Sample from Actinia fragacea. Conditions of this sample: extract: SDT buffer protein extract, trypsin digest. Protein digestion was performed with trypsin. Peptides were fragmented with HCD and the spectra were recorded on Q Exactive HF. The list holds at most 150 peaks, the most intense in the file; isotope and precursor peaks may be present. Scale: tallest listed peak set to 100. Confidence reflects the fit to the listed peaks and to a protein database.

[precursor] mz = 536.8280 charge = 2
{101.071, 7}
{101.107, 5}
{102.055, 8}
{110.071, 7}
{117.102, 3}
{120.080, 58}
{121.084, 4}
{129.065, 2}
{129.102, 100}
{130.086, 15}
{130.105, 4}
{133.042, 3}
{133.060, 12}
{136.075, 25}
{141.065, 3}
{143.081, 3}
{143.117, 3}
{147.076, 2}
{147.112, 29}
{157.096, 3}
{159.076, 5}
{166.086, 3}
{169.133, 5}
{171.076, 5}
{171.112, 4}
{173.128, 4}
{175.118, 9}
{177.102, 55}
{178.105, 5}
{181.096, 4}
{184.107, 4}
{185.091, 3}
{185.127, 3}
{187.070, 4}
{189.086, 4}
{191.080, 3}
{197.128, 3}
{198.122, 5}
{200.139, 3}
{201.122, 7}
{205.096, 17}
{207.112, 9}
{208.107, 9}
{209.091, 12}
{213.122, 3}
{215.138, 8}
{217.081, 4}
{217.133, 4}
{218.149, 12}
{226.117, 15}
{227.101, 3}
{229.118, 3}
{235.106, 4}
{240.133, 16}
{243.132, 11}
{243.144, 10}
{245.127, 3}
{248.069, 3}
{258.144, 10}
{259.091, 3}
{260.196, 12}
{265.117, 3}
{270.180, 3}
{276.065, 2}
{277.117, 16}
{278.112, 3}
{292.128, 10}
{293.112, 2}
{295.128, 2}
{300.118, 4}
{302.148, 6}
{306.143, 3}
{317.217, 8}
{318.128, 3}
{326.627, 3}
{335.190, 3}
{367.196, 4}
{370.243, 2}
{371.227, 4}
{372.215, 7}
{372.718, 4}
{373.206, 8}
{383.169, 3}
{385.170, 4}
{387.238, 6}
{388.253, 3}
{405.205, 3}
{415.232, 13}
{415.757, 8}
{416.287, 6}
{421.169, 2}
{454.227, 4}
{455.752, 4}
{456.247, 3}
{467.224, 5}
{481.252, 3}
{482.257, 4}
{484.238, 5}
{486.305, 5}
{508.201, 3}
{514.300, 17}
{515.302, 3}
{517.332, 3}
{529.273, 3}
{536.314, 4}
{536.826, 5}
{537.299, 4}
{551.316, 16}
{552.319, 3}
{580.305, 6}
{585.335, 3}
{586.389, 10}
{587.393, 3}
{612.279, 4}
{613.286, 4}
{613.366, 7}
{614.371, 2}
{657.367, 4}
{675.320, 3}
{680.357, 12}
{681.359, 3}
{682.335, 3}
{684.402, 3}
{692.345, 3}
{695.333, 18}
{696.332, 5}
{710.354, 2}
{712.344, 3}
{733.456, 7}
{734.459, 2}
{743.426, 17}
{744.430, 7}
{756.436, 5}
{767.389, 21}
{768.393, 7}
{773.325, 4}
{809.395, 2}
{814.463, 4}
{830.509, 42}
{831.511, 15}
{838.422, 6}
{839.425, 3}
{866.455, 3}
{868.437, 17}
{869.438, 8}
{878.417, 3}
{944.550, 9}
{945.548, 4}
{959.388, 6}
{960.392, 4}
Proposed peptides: {"KNPFGLVVAK": "99%"}
PTMs: none | Formula: C51H85N13O12 | Backbone bonds with an ion: 8 of 9 | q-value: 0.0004 | From protein: Lysosomal alpha-glucosidase-like (LOC116308764, A0A6P8J4W8) | Measured neutral mass: 1071.641 Da | Residues the ladder does not order: G5-L6
Marked peaks: 101.11 [a1] | 120.08 [immonium F] | 121.08 [immonium F+i] | 129.10 [y1-18] | 130.09 [y1-17] | 130.11 [y1-18+i] | 147.11 [y1] | 200.14 [y2-18] | 201.12 [y2-17] | 218.15 [y2] | 226.12 [b2-17] | 243.14 [b2] | 270.18 [internal GLV] | 302.15 [internal PFG] | 317.22 [y3] | 415.23 [internal PFGL] | 415.76 [y8(2+)] | 416.29 [y4] | 514.30 [internal PFGLV] | 515.30 [internal PFGLV+i] | 536.83 [precursor(2+)] | 586.39 [y6] | 587.39 [y6+i] | 613.37 [internal PFGLVV] | 614.37 [internal PFGLVV+i] | 657.37 [b6] | 733.46 [y7] | 734.46 [y7+i] | 756.44 [b7] | 830.51 [y8] | 831.51 [y8+i] | 944.55 [y9] | 945.55 [y9+i]